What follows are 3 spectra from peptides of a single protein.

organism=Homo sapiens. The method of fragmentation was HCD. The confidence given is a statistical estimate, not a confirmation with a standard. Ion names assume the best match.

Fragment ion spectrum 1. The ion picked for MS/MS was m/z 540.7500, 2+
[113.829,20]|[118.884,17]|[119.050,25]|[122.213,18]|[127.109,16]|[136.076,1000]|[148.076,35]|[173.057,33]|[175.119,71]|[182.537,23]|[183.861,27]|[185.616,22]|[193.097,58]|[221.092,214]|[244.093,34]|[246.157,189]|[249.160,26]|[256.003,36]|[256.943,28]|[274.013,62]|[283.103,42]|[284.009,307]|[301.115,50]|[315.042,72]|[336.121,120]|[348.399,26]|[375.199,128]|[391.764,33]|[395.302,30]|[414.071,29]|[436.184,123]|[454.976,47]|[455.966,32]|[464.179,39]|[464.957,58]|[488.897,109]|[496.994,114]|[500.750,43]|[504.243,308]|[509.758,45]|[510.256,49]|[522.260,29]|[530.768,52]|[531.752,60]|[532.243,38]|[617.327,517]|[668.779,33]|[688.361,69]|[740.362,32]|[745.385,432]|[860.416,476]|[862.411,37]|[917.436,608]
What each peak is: 175.119 y1 | 246.157 y2 | 375.199 y3 | 504.243 y4 | 617.327 y5 | 688.361 y6 | 745.385 y7 | 860.416 y8 | 917.436 y9 | 221.092 b2 | 336.121 b3 | 464.179 b5 | 193.097 a2 | 436.184 a5 | 531.752 p-H2O^2 | 532.243 p-NH3^2 | 173.057 int. GD | 244.093 int. DGA | 301.115 int. GDGA | 136.076 Imm-Y
Top candidate: YGDGALEEAR
Match confidence: 99%
Other candidates: none

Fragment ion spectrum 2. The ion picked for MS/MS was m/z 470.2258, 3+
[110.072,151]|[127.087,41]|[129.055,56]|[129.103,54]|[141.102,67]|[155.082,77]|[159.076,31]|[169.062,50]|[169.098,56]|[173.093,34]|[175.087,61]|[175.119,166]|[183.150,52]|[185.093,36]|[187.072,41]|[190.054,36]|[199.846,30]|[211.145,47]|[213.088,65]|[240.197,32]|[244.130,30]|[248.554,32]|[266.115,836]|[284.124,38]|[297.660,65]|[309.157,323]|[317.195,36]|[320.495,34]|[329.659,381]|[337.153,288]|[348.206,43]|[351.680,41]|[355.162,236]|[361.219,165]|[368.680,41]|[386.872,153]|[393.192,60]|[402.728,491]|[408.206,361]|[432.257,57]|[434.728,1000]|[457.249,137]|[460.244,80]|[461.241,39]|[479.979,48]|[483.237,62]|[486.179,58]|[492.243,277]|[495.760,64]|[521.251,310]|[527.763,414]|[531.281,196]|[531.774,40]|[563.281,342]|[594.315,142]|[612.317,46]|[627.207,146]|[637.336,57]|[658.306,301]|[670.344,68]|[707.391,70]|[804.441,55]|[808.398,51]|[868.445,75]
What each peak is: 175.119 y1 | 393.192 y3 | 521.251 y4 | 658.306 y5 | 329.659 y5^2 | 868.445 y7 | 434.728 y7^2 | 492.243 y8^2 | 527.763 y9^2 | 563.281 y10^2 | 408.206 y11^3 | 187.072 b2 | 284.124 b3 | 355.162 b4 | 457.249 y4-CH4SO | 594.315 y5-CH4SO | 297.660 y5-CH4SO^2 | 402.728 y7-CH4SO^2 | 460.244 y8-CH4SO^2 | 483.237 y8-H2O^2 | 495.760 y9-CH4SO^2 | 531.281 y10-CH4SO^2 | 169.062 b2-H2O | 266.115 b3-H2O | 337.153 b4-H2O | 159.076 a2 | 127.087 int. GP-CO | 141.102 int. PA-CO | 155.082 int. GP | 169.098 int. PA | 183.150 int. PL-CO | 185.093 int. DP-CO | 211.145 int. PL | 213.088 int. DP | 348.206 int. PLH | 110.072 Imm-H
Top candidate: EGPAADPLHQAM[Oxidation]R
Match confidence: 99%
Other candidates: none

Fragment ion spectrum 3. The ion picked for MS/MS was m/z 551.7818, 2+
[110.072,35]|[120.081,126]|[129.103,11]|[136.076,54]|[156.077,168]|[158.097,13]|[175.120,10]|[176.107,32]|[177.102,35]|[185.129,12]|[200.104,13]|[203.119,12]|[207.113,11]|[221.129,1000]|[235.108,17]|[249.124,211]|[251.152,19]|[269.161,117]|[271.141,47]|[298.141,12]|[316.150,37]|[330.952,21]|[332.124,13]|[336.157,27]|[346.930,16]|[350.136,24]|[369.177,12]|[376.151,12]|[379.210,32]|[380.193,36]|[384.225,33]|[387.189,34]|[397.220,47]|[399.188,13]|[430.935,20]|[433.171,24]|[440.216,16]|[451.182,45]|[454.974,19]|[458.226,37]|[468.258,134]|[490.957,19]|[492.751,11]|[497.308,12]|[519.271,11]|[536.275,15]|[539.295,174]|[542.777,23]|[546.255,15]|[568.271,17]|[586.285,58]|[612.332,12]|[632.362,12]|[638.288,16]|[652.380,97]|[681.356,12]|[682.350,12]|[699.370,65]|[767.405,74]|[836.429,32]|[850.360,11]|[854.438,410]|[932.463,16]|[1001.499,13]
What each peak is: 156.077 y1 | 269.161 y2 | 397.220 y3 | 468.258 y4 | 539.295 y5 | 652.380 y6 | 767.405 y7 | 854.438 y8 | 1001.499 y9 | 249.124 b2 | 336.157 b3 | 451.182 b4 | 251.152 y2-H2O | 379.210 y3-H2O | 380.193 y3-NH3 | 836.429 y8-H2O | 433.171 b4-H2O | 546.255 b5-H2O | 221.129 a2 | 542.777 p-H2O^2 | 185.129 int. LA | 200.104 int. AQ | 207.113 int. FS-CO | 235.108 int. FS | 271.141 int. AAQ | 298.141 int. SDL-H2O | 316.150 int. SDL | 332.124 int. FSD-H2O | 350.136 int. FSD | 384.225 int. LAAQ | 387.189 int. SDLA | 110.072 Imm-H | 120.081 Imm-F
Top candidate: TFSDLAAQLH
Match confidence: 99%
Other candidates: none

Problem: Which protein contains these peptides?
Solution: Bcl-2-like protein 2 (BCL2L2, Q92843).

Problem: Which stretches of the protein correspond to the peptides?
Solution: EGPAADPLHQAMR (35-47), TFSDLAAQLH (60-69), YGDGALEEAR (151-160).

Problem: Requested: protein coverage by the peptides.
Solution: Residues covered: 33; residues in the protein: 193; coverage: 17%.